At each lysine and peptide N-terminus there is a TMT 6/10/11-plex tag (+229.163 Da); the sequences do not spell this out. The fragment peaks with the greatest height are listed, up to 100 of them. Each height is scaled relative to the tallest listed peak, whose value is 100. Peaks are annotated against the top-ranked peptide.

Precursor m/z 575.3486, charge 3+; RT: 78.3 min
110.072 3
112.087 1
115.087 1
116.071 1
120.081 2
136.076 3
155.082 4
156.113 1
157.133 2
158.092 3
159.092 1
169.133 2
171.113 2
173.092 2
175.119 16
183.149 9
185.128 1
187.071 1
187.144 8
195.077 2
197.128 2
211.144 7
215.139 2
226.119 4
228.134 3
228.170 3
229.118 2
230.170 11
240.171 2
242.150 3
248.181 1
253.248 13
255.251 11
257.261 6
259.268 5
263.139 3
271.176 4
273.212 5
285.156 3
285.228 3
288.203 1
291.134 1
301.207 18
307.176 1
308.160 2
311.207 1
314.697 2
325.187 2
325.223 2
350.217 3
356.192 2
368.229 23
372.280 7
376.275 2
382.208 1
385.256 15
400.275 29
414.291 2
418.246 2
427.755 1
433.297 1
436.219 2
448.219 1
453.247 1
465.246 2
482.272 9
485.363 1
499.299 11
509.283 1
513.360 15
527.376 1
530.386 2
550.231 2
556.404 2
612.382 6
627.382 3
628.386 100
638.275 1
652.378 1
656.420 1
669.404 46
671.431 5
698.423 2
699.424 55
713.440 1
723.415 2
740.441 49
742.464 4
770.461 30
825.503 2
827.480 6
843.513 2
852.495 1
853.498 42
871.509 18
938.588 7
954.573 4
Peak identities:
mz,ion
175.119,y1 +R
288.203,y2 +L
385.256,y3 +P
499.299,y4 +N
612.382,y5 +L
669.404,y6 +G
740.441,y7 +A
954.573,y9 +TI
301.207,b1 +A
400.275,b2 +V
513.360,b3 +L
628.386,b4 +D
699.424,b5 +A
770.461,b6 +A
871.509,b7 +T
158.092,y1-NH3
271.176,y2-NH3
368.229,y3-NH3
482.272,y4-NH3
652.378,y6-NH3
723.415,y7-NH3
853.498,b7-H2O
273.212,a1
372.280,a2
485.363,a3
671.431,a5
742.464,a6
843.513,a7
155.082,int(AT-H2O)
157.133,int(IA-CO)
171.113,int(GL)
173.092,int(AT)
183.149,int(PL-CO)
185.128,int(IA)
187.071,int(DA)
187.144,int(TI-CO)
197.128,int(TI-H2O)
211.144,int(PL)
215.139,int(TI)
228.134,int(LN)
229.118,int(LD)
242.150,int(IAG)
285.156,int(GLN)
325.187,int(LNP)
356.192,int(AGLN)
382.208,int(GLNP)
112.087,imm. R-NH3
230.170,cleaved tag
Peptide call: AVLDAATIAGLNPLR
Confidence: 99%
Next best: n/a
Modified residues: only the fixed ones
Chemical formula: C74[13C]4H135N20[15N]O22
Theoretical neutral mass: 1723.0195 Da
Mass error: +2.6 ppm
Backbone bonds with an ion: 14 of 14
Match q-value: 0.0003
Precursor neutral mass: 1723.024 Da
Order taken from the database: none

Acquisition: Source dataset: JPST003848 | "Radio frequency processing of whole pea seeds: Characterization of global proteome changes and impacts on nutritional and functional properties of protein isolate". Organism of origin: Lathyrus oleraceus subsp. oleraceus. Conditions of this sample: material: seed protein isolate. Proteolytic enzyme: trypsin. The instrument in this experiment was Q Exactive.